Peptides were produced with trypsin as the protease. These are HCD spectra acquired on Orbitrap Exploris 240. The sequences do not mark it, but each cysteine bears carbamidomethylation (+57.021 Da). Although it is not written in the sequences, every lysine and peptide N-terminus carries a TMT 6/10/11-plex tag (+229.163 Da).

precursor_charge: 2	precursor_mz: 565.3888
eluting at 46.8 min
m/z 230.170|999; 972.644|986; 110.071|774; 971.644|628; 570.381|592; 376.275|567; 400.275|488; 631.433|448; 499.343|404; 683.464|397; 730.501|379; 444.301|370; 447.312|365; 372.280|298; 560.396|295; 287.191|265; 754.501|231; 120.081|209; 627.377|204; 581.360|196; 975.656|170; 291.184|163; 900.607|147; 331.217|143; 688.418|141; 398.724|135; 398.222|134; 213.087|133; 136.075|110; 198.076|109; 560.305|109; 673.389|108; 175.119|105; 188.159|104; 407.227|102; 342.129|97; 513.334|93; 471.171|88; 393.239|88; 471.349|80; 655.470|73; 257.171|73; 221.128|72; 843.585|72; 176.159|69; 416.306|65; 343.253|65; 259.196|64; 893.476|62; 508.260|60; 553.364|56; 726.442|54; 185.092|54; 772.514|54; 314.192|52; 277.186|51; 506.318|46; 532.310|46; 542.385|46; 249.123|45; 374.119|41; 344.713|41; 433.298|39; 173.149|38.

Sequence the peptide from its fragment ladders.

The precursor at m/z 565.3888 with charge 2+ has a neutral mass of 1128.763 Da.

y series | from C-terminus | start H2O + H+ (19.018):
y1 376.275: +357.257 = K(+229.16)
y2 447.312: +71.037 = A
y3 560.396: +113.084 = L/I
y4 631.433: +71.037 = A
y5 730.501: +99.068 = V
y6 843.585: +113.084 = L/I
Delta (MH+ - last y): 286.19 = G with the terminal +229.16

Here is the b series, read from the N-terminus and starting from a proton (1.007):
b1 287.191: +286.184 = G with the terminal +229.16
b2 400.275: +113.084 = L/I
b3 499.343: +99.068 = V
b4 570.381: +71.038 = A
b5 683.464: +113.083 = L/I
b6 754.501: +71.037 = A
Last b ion to MH+ minus water: 357.26 = K(+229.16)

We match the spectrum to GIVALAK, calculated mass 1128.764 Da. The mass differences alone cannot distinguish L from I.

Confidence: 99%
Fragment assignments: intact tag 230.170, b4 570.381, y1 376.275, b2 400.275, y4 631.433, b3 499.343, b5 683.464, y5 730.501, y2 447.312, a2 372.280, y3 560.396, b1 287.191, b6 754.501, a3 471.349, a5 655.470, y6 843.585, a1 259.196, y3-H2O 542.385